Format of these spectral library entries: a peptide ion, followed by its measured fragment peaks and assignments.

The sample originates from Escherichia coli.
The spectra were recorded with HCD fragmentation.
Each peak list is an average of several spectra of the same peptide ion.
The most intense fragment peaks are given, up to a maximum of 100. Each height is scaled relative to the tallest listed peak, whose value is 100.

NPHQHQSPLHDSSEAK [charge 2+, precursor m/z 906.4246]
productMz=129.102 RelativeIntensity=18 ann=y1-H2O, productMz=130.086 RelativeIntensity=7 ann=y1-NH3, productMz=138.066 RelativeIntensity=6, productMz=147.113 RelativeIntensity=19 ann=y1, productMz=155.093 RelativeIntensity=34, productMz=184.108 RelativeIntensity=9 ann=a2, productMz=195.076 RelativeIntensity=8 ann=b2-NH3, productMz=212.103 RelativeIntensity=5 ann=b2
productMz=218.150 RelativeIntensity=38 ann=y2, productMz=221.104 RelativeIntensity=7, productMz=235.119 RelativeIntensity=17 ann=internal-PH, productMz=248.114 RelativeIntensity=14, productMz=249.098 RelativeIntensity=32, productMz=253.093 RelativeIntensity=18 ann=internal-HD, productMz=267.128 RelativeIntensity=7, productMz=314.124 RelativeIntensity=17
productMz=315.108 RelativeIntensity=10, productMz=329.182 RelativeIntensity=10 ann=y3-H2O, productMz=331.151 RelativeIntensity=70 ann=b3-H2O, productMz=332.134 RelativeIntensity=14 ann=b3-NH3, productMz=347.193 RelativeIntensity=7 ann=y3, productMz=349.162 RelativeIntensity=29 ann=b3, productMz=353.156 RelativeIntensity=7 ann=internal-HQS, productMz=363.177 RelativeIntensity=8 ann=internal-PHQ
productMz=366.187 RelativeIntensity=7, productMz=385.173 RelativeIntensity=25, productMz=394.182 RelativeIntensity=8 ann=internal-QHQ, productMz=403.184 RelativeIntensity=10 ann=internal-HQH, productMz=422.178 RelativeIntensity=9, productMz=434.225 RelativeIntensity=14 ann=y4, productMz=459.209 RelativeIntensity=7 ann=b4-H2O, productMz=460.194 RelativeIntensity=9 ann=b4-NH3
productMz=477.221 RelativeIntensity=11 ann=b4, productMz=503.246 RelativeIntensity=5 ann=y5-H2O, productMz=521.257 RelativeIntensity=44 ann=y5, productMz=531.242 RelativeIntensity=13 ann=internal-HQHQ, productMz=540.752 RelativeIntensity=12, productMz=556.200 RelativeIntensity=9, productMz=584.268 RelativeIntensity=6, productMz=600.264 RelativeIntensity=8
productMz=614.280 RelativeIntensity=8 ann=b5, productMz=618.274 RelativeIntensity=17 ann=y6-H2O, productMz=636.284 RelativeIntensity=32 ann=y6, productMz=668.319 RelativeIntensity=10 ann=y12++, productMz=683.300 RelativeIntensity=11, productMz=692.306 RelativeIntensity=17, productMz=723.837 RelativeIntensity=15 ann=y13-NH3++, productMz=725.315 RelativeIntensity=7 ann=b6-NH3
productMz=732.342 RelativeIntensity=8 ann=y13++, productMz=742.337 RelativeIntensity=9 ann=b6, productMz=755.334 RelativeIntensity=6 ann=y7-H2O, productMz=766.338 RelativeIntensity=8, productMz=773.342 RelativeIntensity=34 ann=y7, productMz=783.362 RelativeIntensity=17, productMz=800.877 RelativeIntensity=100 ann=y14++, productMz=811.370 RelativeIntensity=7
productMz=815.382 RelativeIntensity=12, productMz=837.375 RelativeIntensity=7, productMz=849.402 RelativeIntensity=28 ann=y15++, productMz=889.405 RelativeIntensity=17, productMz=965.471 RelativeIntensity=11 ann=y9-H2O, productMz=983.479 RelativeIntensity=45 ann=y9, productMz=1039.506 RelativeIntensity=6 ann=b9, productMz=1052.497 RelativeIntensity=8 ann=y10-H2O
productMz=1070.511 RelativeIntensity=39 ann=y10, productMz=1080.498 RelativeIntensity=11, productMz=1180.561 RelativeIntensity=7 ann=y11-H2O, productMz=1181.547 RelativeIntensity=19 ann=y11-NH3, productMz=1198.574 RelativeIntensity=13 ann=y11, productMz=1317.616 RelativeIntensity=10 ann=y12-H2O, productMz=1335.629 RelativeIntensity=53 ann=y12, productMz=1446.668 RelativeIntensity=20 ann=y13-NH3
productMz=1463.690 RelativeIntensity=14 ann=y13
ID confidence: high